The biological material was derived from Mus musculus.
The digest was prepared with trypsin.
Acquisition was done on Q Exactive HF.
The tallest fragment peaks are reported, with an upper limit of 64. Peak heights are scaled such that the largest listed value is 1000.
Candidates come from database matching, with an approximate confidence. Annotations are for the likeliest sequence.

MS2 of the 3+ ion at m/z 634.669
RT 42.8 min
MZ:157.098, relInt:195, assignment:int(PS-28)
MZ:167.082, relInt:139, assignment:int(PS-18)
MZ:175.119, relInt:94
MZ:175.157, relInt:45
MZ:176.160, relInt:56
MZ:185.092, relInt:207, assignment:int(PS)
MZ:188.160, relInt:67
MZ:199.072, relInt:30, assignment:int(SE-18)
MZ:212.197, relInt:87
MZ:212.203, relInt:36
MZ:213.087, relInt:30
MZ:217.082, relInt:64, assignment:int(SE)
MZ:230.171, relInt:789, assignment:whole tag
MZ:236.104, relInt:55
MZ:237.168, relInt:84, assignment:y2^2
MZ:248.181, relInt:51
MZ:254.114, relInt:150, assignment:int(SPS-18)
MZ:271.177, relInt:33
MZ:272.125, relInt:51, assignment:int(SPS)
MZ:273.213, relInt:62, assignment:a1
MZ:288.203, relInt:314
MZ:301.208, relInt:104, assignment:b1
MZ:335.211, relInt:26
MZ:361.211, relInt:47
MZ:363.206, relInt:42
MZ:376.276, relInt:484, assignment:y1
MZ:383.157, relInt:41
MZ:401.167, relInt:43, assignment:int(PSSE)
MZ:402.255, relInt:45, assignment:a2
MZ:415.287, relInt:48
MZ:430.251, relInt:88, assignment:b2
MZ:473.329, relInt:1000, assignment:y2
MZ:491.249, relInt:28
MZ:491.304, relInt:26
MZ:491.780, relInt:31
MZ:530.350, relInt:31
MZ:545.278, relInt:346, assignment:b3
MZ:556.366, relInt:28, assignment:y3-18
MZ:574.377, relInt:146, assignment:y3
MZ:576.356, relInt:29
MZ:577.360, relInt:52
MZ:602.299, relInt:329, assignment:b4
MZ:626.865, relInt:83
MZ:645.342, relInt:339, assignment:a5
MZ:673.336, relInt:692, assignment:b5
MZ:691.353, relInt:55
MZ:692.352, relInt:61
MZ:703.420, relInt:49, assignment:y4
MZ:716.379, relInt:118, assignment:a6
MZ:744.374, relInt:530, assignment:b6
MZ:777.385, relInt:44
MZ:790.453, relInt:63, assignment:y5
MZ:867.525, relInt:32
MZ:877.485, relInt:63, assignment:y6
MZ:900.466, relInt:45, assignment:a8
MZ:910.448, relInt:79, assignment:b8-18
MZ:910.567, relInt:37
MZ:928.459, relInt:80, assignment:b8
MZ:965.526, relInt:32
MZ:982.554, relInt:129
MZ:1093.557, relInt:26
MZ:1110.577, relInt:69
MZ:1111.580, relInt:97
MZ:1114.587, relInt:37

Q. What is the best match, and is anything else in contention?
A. (tmt)-AEDGAAPSPSSETPK(tmt)
Confidence: firm

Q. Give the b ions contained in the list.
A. b1, b2, b3, b4, b5, b6 and b8.